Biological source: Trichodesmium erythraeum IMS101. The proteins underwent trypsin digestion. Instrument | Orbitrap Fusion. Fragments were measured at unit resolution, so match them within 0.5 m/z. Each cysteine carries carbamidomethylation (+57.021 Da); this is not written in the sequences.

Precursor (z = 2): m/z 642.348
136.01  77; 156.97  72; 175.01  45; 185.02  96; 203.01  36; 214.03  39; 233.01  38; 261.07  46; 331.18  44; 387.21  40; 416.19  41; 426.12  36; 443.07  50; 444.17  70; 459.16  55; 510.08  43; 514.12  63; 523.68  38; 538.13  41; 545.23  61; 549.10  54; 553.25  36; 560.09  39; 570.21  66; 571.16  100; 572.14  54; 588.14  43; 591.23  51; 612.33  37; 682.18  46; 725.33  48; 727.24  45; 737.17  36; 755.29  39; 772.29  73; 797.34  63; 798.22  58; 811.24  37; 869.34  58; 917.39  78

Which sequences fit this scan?
LATEYDFILAK 0.99

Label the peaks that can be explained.
331.18: y3
444.17: y4
591.23: y5
869.34: y7
185.02: b2
156.97: a2
136.01: immonium Y

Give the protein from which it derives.
Thioredoxin domain (Tery_2864, Q110N7), residues 47 to 57.